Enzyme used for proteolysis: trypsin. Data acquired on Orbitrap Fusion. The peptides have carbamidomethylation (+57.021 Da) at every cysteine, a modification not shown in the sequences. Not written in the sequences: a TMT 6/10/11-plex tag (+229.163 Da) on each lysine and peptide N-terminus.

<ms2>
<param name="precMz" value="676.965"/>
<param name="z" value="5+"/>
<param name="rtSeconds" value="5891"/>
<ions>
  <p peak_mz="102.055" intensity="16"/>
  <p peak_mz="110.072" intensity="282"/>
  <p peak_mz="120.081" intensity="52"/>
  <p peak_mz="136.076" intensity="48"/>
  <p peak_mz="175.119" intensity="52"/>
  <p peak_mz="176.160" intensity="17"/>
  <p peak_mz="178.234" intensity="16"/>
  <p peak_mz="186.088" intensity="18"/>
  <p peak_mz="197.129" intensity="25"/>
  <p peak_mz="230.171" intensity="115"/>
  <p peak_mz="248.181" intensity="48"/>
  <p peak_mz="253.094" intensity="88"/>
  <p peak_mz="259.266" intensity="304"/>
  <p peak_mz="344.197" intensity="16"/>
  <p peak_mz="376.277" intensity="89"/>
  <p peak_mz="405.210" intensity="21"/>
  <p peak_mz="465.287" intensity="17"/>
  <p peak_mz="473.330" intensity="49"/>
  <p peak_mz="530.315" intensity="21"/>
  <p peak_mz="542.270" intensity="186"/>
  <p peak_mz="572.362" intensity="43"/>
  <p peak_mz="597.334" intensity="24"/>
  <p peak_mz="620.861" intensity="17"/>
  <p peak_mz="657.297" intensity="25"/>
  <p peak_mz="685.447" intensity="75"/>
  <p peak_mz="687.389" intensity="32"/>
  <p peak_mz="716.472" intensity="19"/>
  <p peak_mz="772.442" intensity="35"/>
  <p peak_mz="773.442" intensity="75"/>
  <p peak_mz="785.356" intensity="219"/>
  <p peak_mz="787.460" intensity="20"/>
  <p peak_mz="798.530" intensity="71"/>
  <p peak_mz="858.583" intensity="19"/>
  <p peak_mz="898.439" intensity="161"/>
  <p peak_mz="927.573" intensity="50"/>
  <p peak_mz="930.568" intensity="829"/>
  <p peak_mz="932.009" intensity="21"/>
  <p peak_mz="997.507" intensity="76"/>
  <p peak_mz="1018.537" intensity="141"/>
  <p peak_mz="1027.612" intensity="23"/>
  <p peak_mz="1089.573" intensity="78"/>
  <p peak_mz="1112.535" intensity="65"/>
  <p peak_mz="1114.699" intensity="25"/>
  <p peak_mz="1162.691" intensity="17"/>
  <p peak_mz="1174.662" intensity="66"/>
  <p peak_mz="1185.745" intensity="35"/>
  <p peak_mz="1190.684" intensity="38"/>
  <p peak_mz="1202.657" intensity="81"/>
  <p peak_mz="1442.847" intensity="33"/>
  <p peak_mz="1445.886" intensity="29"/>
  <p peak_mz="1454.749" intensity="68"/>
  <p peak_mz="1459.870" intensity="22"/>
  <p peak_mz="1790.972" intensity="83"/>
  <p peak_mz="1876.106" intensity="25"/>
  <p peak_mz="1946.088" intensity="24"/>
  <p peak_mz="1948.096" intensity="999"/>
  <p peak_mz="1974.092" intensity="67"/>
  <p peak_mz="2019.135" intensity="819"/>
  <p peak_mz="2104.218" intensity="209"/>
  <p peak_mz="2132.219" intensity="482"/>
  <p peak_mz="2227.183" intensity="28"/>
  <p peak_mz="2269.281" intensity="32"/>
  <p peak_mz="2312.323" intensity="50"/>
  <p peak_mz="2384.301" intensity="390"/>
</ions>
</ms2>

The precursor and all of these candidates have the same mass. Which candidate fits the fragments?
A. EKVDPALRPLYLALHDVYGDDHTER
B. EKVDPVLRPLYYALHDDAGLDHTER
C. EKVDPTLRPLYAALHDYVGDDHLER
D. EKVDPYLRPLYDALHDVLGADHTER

The answer is D, EKVDPYLRPLYDALHDVLGADHTER. b and y ions matched in the spectrum: 8 for A, 8 for B, 4 for C and 18 for D.

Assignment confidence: firm
Annotated peaks:
immonium E	102.055
immonium H	110.072
immonium Y	136.076
y1	175.119
cleaved tag	230.171
int. HD	253.094
y3	405.210
y4	542.270
int. KVD	572.362
y5	657.297
b2	716.472
y7	785.356
y8	898.439
b4	930.568
y9	997.507
b5	1027.612
y10	1112.535
a6	1162.691
b6	1190.684
b8-NH3	1442.847
b8	1459.870
b12	1948.096
b13	2019.135
a14	2104.218
b14	2132.219
b15	2269.281
b16	2384.301